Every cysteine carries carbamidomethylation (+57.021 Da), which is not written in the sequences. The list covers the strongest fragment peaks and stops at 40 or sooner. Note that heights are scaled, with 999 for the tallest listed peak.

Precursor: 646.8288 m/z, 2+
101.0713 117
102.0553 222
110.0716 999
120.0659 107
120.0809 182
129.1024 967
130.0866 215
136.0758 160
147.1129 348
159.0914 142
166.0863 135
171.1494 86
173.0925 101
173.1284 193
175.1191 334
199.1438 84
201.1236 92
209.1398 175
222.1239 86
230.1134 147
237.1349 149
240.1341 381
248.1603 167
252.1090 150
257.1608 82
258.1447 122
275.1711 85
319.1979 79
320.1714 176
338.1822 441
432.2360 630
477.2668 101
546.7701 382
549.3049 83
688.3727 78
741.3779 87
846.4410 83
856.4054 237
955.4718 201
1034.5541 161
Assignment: SLHVDTYGTATK (confidence 99%)
Modified residues: none | Molecular formula: C56H89N15O20 | Precursor error: +1.7 ppm
Identified fragments: y1 +K 147.1129, y2 +T 248.1603, y3 +A 319.1979, y5 +GT 477.2668, y7 +TY 741.3779, y8 +D 856.4054, y9 +V 955.4718, y10++ +H 546.7701, b2 +SL 201.1236, b3 +H 338.1822, y1-H2O 129.1024, y1-NH3 130.0866, b3-H2O 320.1714, a2 173.1284, internal TA 173.0925, internal HV-CO 209.1398, internal GTA 230.1134, internal HV 237.1349, Imm-H 110.0716, Imm-Y 136.0758

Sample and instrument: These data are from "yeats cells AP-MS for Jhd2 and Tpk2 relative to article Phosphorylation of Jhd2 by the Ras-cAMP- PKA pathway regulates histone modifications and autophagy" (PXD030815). organism=Saccharomyces cerevisiae. Sample conditions: material: affinity-purified protein complexes from cell lysate; medium: YPD rich medium; time: grown to OD600 1.0; extract: anti-FLAG or IgG bead affinity purification, on-bead trypsin digest. Proteins were subjected to digestion with trypsin. Instrument: Q Exactive HF, HCD.